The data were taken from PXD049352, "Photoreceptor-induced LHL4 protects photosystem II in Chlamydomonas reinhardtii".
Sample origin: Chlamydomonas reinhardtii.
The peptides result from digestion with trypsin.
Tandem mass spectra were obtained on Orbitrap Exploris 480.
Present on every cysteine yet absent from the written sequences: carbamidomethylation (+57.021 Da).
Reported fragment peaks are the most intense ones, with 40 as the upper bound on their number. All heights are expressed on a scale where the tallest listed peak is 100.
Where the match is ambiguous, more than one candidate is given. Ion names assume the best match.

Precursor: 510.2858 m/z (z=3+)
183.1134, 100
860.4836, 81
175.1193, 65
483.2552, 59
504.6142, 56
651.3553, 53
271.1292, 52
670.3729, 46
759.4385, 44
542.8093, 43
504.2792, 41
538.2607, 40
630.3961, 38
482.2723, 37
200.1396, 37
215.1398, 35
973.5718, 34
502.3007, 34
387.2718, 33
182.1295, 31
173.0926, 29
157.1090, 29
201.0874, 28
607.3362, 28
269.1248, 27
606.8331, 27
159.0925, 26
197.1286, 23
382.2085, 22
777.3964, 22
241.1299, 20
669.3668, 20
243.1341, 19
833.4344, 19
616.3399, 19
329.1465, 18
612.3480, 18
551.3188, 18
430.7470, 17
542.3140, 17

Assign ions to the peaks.
175.1193  y1 +R
387.2718  y3 +VI
502.3007  y4 +D
630.3961  y5 +K
759.4385  y6 +E
860.4836  y7 +T
430.7470  y7++
973.5718  y8 +L
551.3188  y9++ +Q
651.3553  y11++ +AE
157.1090  y1-H2O
542.3140  y9-H2O++
542.8093  y9-NH3++
606.8331  y10-H2O++
538.2607  b5-H2O
200.1396  a2
504.2792  p-H2O+++
504.6142  p-NH3+++
173.0926  internal AE-CO
197.1286  internal LT-H2O
201.0874  internal AE
215.1398  internal LT
329.1465  internal AEQ
607.3362  y10-H2O++ isotope

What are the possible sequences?
  QVAEQLTEKDVIR	fairly high